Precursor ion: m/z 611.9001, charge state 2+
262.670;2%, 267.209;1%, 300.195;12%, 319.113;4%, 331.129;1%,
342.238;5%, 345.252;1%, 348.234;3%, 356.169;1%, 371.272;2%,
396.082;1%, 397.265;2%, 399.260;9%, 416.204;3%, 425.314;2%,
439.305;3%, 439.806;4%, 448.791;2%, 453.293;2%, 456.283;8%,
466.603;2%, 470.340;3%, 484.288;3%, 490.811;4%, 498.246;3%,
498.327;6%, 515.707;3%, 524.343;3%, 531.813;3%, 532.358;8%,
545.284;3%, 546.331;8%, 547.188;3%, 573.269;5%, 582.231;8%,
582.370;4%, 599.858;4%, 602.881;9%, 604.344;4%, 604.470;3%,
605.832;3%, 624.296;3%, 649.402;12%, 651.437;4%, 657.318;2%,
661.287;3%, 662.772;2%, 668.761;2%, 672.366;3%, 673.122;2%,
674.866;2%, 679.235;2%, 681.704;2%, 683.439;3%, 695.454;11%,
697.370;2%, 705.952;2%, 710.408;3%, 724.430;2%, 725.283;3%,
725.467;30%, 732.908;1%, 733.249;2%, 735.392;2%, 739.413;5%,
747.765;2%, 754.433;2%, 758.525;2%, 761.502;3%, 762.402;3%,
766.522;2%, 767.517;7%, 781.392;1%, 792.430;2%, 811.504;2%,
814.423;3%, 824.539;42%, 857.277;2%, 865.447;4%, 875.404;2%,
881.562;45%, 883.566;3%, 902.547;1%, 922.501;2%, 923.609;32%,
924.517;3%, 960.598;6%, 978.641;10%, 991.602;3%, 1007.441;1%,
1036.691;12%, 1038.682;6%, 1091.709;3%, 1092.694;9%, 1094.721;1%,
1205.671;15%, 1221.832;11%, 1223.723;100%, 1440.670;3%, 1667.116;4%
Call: SVIVVLRNPLI - very strong, 99%
Calculated mass: 1221.7809 Da | Error: +3.9 ppm | Matched intensity: 38% | Bond coverage: 7 of 10 | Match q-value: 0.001 | From protein: Small nuclear ribonucleoprotein Sm D2 (SNRPD2, P62316) | Protein positions: 105-115 | Taxon: Homo sapiens | Order not fixed by the main ion series: S1-V2, L6-R7, P9-L10
Peaks accounted for:
| m/z | ion |
|---|---|
| 300.195 | b3 |
| 342.238 | y3 |
| 371.272 | a4 |
| 399.260 | b4 |
| 425.314 | int. IVVL |
| 456.283 | y4 |
| 470.340 | a5 |
| 498.327 | b5 |
| 602.881 | parent-H2O++ |
| 725.467 | y6 |
| 767.517 | b7 |
| 824.539 | y7 |
| 881.562 | b8 |
| 923.609 | y8 |
| 960.598 | b9-H2O |
| 1036.691 | y9 |
| 1091.709 | b10 |

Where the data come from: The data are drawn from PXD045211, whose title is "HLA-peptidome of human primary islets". Species sampled: Homo sapiens. Sample conditions: material: pancreatic islets; clinical group: non-diabetic donor; treatment: none (untreated); extract: HLA class I-bound peptides (W6/32 immunoprecipitation). Keep in mind that nobody digested this sample with a protease before measuring it. Tandem mass spectra were obtained on timsTOF SCP.